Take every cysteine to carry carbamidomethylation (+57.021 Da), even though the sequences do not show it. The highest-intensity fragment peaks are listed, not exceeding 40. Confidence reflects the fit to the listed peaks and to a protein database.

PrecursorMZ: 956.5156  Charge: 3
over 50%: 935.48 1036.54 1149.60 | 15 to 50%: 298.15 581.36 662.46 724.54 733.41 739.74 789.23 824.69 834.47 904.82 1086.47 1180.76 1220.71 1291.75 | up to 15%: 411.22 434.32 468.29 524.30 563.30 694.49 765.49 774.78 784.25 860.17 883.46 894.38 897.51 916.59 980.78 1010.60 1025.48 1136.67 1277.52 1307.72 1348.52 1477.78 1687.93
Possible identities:
* GIPEAILAEGKTPAEVAALTTTAVETTGR (0.99)
Modified residues: none
Error: -1.3 ppm
Matched intensity: 69%
Stretches of unproven order: G1-A5, E9-T12, P13-E15, T26-R29
Assigned peaks: 434.32 [y4+], 468.29 [b5+], 563.30 [y5+], 581.36 [b6+], 662.46 [y6+], 694.49 [b7+], 733.41 [y7+], 739.74 [b15++], 765.49 [b8+], 789.23 [b16++], 824.69 [b17++ or y25+++], 834.47 [y8+], 860.17 [b18++], 916.59 [b19++], 935.48 [y9+], 1036.54 [y10+], 1149.60 [y11+], 1180.76 [b12+], 1220.71 [y12+], 1291.75 [y13+], 1477.78 [b15+], 1687.93 [y17+]

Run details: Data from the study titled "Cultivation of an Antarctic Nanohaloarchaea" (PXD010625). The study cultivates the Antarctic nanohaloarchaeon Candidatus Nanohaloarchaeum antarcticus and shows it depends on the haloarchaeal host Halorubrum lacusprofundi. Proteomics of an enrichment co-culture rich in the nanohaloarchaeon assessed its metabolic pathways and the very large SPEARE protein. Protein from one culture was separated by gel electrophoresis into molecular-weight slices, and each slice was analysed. Proteins were proteolysed with trypsin. For these measurements the instrument was Orbitrap Fusion Lumos. The fragment scans are low resolution (about ±0.5 m/z).